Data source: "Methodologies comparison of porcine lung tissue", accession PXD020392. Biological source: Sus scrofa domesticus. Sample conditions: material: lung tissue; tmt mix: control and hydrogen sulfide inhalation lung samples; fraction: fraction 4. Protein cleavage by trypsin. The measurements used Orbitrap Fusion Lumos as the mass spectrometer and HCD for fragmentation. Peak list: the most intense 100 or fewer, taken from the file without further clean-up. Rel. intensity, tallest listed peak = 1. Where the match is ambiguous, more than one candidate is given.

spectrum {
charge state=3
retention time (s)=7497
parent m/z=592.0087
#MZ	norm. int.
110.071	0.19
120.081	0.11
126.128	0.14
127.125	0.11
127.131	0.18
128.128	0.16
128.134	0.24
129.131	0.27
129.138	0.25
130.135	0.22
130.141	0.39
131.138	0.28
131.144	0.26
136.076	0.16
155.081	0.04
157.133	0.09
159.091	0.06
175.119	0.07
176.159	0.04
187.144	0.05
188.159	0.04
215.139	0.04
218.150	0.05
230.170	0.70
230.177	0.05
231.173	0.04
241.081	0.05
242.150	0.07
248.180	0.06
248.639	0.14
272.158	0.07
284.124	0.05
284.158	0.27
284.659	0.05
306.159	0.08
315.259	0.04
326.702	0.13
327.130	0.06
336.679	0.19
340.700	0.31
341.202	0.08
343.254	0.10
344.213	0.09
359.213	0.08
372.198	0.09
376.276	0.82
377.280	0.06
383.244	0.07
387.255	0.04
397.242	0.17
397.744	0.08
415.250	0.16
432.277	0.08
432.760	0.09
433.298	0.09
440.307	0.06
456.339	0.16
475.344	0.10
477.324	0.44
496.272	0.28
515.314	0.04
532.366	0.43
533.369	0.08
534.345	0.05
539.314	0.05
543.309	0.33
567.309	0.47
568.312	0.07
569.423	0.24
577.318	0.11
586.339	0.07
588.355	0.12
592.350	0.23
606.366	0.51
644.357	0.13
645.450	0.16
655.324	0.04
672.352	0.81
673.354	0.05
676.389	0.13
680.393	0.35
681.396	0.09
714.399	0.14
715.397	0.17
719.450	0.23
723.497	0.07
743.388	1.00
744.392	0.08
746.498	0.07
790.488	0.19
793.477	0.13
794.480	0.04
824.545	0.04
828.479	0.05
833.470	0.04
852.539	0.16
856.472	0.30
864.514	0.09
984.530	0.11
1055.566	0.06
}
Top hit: (+229.16)-NAQEALQAIETK(+229.16) 99%
Calculated mass: 1773.0038 Da
Precursor mass error: +0.3 ppm
Intensity explained: 59%
Cleavages seen: 11 of 11
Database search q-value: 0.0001
Order taken from the database: none
Fragment matches:
tag reporter: 126.128
tag reporter: 127.125
tag reporter: 127.131
tag reporter: 128.128
tag reporter: 128.134
tag reporter: 129.131
tag reporter: 129.138
tag reporter: 130.135
tag reporter: 130.141
tag reporter: 131.138
tag reporter: 131.144
cleaved tag: 230.170
cleaved tag isotope: 231.173
LQ internal: 242.150
b1: 344.213
y1: 376.276
y1 isotope: 377.280
a2: 387.255
b2-H2O: 397.242
b2: 415.250
y2: 477.324
a3: 515.314
b3: 543.309
precursor-NH3+++: 586.339
y3-H2O: 588.355
y3: 606.366
a4: 644.357
b4-NH3: 655.324
b4: 672.352
b4 isotope: 673.354
y10++: 680.393
a5: 715.397
y4: 719.450
b5: 743.388
b5 isotope: 744.392
y5: 790.488
a6: 828.479
b6: 856.472
b7: 984.530
b8: 1055.566